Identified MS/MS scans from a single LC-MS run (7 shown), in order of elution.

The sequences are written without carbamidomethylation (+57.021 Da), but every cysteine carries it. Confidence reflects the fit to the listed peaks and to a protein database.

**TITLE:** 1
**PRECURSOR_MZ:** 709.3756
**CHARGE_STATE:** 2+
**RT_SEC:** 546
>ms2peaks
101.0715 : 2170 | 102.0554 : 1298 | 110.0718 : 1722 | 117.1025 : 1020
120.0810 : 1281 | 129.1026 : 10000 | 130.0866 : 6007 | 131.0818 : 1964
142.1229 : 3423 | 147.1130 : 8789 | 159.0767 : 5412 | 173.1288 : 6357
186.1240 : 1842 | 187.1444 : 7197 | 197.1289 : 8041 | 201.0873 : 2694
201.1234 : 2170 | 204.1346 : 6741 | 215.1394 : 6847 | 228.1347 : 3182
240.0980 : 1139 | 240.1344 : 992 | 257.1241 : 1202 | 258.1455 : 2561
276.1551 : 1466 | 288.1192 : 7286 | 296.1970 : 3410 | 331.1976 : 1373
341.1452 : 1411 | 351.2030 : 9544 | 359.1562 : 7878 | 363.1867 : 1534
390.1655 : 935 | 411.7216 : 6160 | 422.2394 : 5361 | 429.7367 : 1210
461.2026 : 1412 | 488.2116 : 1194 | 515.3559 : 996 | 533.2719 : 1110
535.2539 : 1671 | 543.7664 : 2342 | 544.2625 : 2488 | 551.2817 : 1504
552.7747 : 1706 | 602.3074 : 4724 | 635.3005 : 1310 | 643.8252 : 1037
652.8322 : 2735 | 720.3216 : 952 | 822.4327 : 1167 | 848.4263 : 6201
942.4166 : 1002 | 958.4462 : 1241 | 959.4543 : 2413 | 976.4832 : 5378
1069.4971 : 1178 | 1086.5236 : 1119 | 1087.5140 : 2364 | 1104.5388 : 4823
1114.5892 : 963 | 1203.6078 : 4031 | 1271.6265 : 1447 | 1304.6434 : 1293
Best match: ITVQQGRTGNSEK
Match probability: 99%
Close rivals: -
Fragment annotation:
- y1-H2O, 129.1026
- y1, 147.1130
- b2-H2O, 197.1289
- a2, 187.1444
- b2, 215.1394
- int TV-CO, 173.1288
- y8, 848.4263
- y1-NH3, 130.0866
- int TG, 159.0767
- y9, 976.4832
- y10, 1104.5388
- y11(2+), 602.3074
- y11, 1203.6078
- b3-H2O, 296.1970
- int VQ, 228.1347
- y12(2+), 652.8322
- y2-H2O, 258.1455
- y10-NH3(2+), 544.2625
- y9-NH3, 959.4543
- y10-NH3, 1087.5140
- y10-H2O(2+), 543.7664
- imm. Q, 101.0715
- int TV, 201.1234
- int TG-CO, 131.0818
- y10(2+), 552.7747
- y3, 363.1867
- y2, 276.1551
- b12, 1271.6265
- y6, 635.3005
- imm. E, 102.0554
- int QQ, 257.1241
- y10-H2O, 1086.5236
- y12-H2O(2+), 643.8252

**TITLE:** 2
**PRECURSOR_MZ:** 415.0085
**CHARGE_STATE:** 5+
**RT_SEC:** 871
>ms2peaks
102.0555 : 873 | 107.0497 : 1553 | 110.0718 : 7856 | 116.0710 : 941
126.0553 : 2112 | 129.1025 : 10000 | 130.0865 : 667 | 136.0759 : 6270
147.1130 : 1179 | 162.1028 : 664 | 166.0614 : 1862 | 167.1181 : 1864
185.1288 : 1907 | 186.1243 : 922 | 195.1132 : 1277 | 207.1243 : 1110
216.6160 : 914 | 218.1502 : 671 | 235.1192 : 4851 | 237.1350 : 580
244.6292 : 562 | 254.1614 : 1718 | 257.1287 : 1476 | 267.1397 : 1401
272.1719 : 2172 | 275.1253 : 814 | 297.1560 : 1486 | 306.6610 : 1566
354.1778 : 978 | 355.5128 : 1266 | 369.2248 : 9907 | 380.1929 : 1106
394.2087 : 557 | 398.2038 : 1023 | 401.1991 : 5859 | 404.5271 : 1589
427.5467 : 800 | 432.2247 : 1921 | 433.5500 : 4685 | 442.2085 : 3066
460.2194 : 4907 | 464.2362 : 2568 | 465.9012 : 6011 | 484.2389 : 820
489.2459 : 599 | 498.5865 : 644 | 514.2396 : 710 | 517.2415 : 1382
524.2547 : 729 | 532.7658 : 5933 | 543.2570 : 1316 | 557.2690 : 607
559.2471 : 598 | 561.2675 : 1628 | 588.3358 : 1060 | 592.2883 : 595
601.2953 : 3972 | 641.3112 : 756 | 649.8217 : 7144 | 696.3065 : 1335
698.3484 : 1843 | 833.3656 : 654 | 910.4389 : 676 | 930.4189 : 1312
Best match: EGKYTPPPHHSGREEPRP
Match probability: 90%
Close rivals: -
Fragment annotation:
- y3, 369.2248
- imm. H, 110.0718
- y11(2+), 649.8217
- imm. Y, 136.0759
- y12(3+), 465.9012
- y9(2+), 532.7658
- y10(3+), 401.1991
- b4-H2O, 460.2194
- int PH, 235.1192
- y11(3+), 433.5500
- y10(2+), 601.2953
- y8(2+), 464.2362
- y2, 272.1719
- int PP-CO, 167.1181
- y12(2+), 698.3484
- y2-H2O, 254.1614
- b5-H2O, 561.2675
- b3-H2O, 297.1560
- int PP, 195.1132
- y9(3+), 355.5128
- int PH-CO, 207.1243
- y1, 116.0710
- int GK, 186.1243
- a1, 102.0555
- int HH, 275.1253
- y11-NH3(2+), 641.3112
- y9-NH3(2+), 524.2547
- y8-NH3, 910.4389
- y10-H2O(2+), 592.2883

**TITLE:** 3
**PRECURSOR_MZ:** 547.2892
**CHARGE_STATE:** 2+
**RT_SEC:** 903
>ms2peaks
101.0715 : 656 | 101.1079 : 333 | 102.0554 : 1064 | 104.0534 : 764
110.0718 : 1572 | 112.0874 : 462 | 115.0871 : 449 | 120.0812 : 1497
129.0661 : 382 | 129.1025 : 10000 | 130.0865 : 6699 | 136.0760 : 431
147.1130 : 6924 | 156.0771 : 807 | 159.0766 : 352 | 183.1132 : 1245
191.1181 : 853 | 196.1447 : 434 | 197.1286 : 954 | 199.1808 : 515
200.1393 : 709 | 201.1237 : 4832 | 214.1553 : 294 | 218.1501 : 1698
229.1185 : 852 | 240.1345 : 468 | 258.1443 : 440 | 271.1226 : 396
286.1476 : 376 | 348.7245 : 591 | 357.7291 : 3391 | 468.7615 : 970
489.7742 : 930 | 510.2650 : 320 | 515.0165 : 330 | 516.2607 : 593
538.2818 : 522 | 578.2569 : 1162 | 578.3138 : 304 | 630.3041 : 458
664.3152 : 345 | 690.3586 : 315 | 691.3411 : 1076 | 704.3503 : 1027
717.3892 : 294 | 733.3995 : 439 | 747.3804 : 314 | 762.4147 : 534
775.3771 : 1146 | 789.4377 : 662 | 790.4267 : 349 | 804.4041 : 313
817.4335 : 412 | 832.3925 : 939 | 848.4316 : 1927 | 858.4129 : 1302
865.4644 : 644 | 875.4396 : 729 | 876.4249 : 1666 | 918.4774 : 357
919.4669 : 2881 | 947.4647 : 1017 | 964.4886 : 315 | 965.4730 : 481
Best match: DLMRTTGTAK
Match probability: 99%
Close rivals: -
Fragment annotation:
- y1-H2O, 129.1025
- y1, 147.1130
- y1-NH3, 130.0865
- a2, 201.1237
- a9, 919.4669
- y8-NH3, 848.4316
- y2, 218.1501
- b8, 876.4249
- b8-H2O, 858.4129
- b7, 775.3771
- b9, 947.4647
- y9(2+), 489.7742
- b2, 229.1185
- imm. M, 104.0534
- y2-H2O, 200.1393
- y8, 865.4644
- b4, 516.2607
- parent-H2O(2+), 538.2818
- imm. R-NH3, 112.0874
- int TG, 159.0766
- imm. K, 101.1079
- a7, 747.3804
- y6, 578.3138
- y7-NH3, 717.3892

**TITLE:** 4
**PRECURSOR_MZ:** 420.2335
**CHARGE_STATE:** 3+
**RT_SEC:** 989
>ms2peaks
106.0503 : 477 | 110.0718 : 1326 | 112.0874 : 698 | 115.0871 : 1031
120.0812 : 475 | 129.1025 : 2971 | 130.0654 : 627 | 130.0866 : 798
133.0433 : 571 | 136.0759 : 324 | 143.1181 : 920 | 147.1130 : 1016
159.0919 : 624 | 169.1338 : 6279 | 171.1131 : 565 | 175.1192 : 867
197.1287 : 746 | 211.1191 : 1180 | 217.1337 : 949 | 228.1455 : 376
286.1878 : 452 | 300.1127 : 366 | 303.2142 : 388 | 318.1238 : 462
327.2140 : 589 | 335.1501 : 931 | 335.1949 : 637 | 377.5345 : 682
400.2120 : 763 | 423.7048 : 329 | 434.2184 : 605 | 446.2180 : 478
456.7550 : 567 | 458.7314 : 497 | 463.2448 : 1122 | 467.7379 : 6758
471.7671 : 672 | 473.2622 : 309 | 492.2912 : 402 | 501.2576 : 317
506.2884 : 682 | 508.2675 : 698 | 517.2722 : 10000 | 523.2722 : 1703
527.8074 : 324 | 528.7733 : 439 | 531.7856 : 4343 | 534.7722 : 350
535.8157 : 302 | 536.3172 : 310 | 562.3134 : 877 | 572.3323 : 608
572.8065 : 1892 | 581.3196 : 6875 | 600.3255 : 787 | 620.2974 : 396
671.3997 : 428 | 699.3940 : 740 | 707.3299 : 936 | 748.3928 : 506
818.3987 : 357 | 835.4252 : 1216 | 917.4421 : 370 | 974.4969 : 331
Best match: PVARSWVCRK
Match probability: 99%
Close rivals: -
Fragment annotation:
- y9(2+), 581.3196
- a2, 169.1338
- y8(2+), 531.7856
- y1-H2O, 129.1025
- y9-NH3(2+), 572.8065
- y8-NH3(2+), 523.2722
- y6, 835.4252
- y3, 463.2448
- y1, 147.1130
- y4, 562.3134
- y1-NH3, 130.0866
- b2, 197.1287
- imm. R-NH3, 112.0874
- imm. W, 159.0919
- int VAR, 327.2140
- imm. C(cam), 133.0433
- y5, 748.3928
- y3-NH3, 446.2180
- y2-NH3, 286.1878
- y2, 303.2142
- y6-NH3, 818.3987
- y7-NH3, 974.4969
- int ARSW, 501.2576

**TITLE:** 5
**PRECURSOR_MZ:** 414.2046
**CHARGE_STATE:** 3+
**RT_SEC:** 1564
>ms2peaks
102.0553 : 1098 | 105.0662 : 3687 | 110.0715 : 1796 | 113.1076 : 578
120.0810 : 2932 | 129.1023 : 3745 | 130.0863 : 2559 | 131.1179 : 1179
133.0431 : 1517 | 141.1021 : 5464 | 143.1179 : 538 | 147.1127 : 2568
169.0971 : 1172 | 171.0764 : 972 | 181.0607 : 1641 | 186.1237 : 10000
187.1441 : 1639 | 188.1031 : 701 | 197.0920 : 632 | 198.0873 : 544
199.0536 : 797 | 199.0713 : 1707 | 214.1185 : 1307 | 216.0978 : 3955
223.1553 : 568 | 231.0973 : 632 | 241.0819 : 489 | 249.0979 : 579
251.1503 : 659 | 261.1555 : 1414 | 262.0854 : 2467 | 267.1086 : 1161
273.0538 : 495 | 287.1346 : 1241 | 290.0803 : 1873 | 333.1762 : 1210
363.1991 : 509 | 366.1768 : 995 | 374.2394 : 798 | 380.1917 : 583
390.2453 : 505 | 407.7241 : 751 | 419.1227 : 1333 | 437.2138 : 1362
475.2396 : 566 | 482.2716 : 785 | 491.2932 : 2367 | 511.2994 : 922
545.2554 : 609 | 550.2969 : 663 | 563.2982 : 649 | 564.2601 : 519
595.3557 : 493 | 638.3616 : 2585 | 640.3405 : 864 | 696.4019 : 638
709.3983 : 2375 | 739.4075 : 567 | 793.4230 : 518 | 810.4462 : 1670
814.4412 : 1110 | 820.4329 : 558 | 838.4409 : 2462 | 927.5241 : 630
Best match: ICEEAFTRSK
Match probability: 99%
Close rivals: -
Fragment annotation:
- y1-H2O, 129.1023
- imm. F, 120.0810
- y5, 638.3616
- y1, 147.1127
- y1-NH3, 130.0863
- y7, 838.4409
- y6, 709.3983
- y4, 491.2932
- imm. C(cam), 133.0431
- int CEE, 419.1227
- imm. E, 102.0553
- y8-H2O(2+), 475.2396
- y7-H2O, 820.4329
- y9(2+), 564.2601
- y3, 390.2453
Probably mixed in: VNTLIRPDGEK, charge 3, m/z 414.57; its peaks: b2 214.1185, y3 333.1762, y5 545.2554, y7 814.4412, y8 927.5241

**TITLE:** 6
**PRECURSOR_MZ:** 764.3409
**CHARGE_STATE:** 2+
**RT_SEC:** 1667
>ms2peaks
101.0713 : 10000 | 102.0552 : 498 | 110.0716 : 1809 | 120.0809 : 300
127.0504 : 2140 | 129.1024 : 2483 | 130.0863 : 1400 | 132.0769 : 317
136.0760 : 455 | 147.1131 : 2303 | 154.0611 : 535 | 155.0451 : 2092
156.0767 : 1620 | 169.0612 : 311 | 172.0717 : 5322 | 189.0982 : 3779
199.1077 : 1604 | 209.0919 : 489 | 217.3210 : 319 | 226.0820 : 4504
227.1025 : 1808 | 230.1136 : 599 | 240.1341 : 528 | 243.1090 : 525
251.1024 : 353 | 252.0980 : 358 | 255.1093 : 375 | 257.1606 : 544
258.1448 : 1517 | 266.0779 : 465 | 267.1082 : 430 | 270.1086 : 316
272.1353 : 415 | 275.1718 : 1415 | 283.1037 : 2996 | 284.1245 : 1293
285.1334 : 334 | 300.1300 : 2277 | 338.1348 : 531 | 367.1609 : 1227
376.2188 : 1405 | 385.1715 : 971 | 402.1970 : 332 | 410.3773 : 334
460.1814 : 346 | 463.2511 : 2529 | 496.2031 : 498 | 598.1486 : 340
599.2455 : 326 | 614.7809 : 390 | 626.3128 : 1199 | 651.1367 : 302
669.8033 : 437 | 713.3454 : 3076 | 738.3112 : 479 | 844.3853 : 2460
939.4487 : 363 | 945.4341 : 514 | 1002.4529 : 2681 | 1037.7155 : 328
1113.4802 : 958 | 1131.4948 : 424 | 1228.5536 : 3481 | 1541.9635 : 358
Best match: GNQPEGTMSYSTQK
Match probability: 99%
Close rivals: -
Fragment annotation:
- imm. Q, 101.0713
- b2, 172.0717
- y11, 1228.5536
- y6, 713.3454
- b3-NH3, 283.1037
- y9, 1002.4529
- y4, 463.2511
- y1-H2O, 129.1024
- y7, 844.3853
- y1, 147.1131
- b3, 300.1300
- b2-NH3, 155.0451
- int PE, 227.1025
- int PE-CO, 199.1077
- y2-NH3, 258.1448
- y2, 275.1718
- y3, 376.2188
- y1-NH3, 130.0863
- int PEG, 284.1245
- y5, 626.3128
- int PEGT, 385.1715
- y10-H2O, 1113.4802
- int TQ, 230.1136
- y2-H2O, 257.1606
- b2-H2O, 154.0611
- int SYS, 338.1348
- int NQ, 243.1090
- y8, 945.4341
- imm. E, 102.0552
- int PE-H2O, 209.0919
- imm. Y, 136.0760
- y12-H2O(2+), 669.8033
- y10, 1131.4948
- a3, 272.1353
- y11(2+), 614.7809
- int SY, 251.1024

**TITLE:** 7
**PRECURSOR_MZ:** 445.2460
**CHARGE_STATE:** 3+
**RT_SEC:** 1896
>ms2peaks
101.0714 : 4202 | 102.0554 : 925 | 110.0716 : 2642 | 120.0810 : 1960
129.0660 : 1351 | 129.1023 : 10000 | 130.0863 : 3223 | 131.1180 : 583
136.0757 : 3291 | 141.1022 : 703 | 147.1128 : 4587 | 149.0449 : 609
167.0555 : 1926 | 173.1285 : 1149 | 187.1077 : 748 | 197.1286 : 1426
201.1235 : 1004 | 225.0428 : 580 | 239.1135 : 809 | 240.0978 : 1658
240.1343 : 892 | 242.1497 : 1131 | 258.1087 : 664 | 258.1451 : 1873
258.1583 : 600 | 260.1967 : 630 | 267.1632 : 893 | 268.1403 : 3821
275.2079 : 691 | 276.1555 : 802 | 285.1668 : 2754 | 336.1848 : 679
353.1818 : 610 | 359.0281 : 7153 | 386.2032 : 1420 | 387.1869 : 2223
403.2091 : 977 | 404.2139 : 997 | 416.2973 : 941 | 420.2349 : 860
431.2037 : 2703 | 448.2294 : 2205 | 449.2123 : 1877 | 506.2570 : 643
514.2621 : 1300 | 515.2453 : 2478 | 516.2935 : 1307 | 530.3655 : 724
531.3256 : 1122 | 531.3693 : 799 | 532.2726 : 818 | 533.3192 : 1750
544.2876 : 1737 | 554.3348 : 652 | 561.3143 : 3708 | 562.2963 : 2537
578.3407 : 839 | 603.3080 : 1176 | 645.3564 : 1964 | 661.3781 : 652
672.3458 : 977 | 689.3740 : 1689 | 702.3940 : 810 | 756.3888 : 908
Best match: QRYLQLQQEK
Match probability: 99%
Close rivals: -
Fragment annotation:
- y1-H2O, 129.1023
- y1, 147.1128
- a1, 101.0714
- b2-NH3, 268.1403
- b4, 561.3143
- imm. Y, 136.0757
- y1-NH3, 130.0863
- b2, 285.1668
- b3-NH3, 431.2037
- y4-NH3, 515.2453
- y3-NH3, 387.1869
- b3, 448.2294
- y5, 645.3564
- y2-H2O, 258.1451
- a4, 533.3192
- b4-NH3, 544.2876
- b5, 689.3740
- int QE-H2O, 240.0978
- y3-H2O, 386.2032
- y4-H2O, 514.2621
- int LQ, 242.1497
- y3, 404.2139
- b5-NH3, 672.3458
- imm. E, 102.0554
- y6-NH3, 756.3888
- a3, 420.2349
- y4, 532.2726
- y2, 276.1555
- b5-H2O(2+), 336.1848
- int QE, 258.1087
- a5, 661.3781

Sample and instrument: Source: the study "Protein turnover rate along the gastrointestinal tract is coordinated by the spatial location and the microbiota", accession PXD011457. Derived from Mus musculus. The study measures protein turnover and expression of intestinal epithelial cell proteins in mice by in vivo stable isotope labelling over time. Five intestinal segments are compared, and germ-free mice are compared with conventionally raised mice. Epithelial cells were lysed in boiling SDS buffer, digested with LysC by FASP and fractionated by SAX into pH fractions. Mucus samples were prepared by FASP with guanidinium chloride. Analysis was by nanoLC-MS/MS on a Q Exactive. Sample details: fraction: SAX fraction pH 11. Fragmentation | HCD.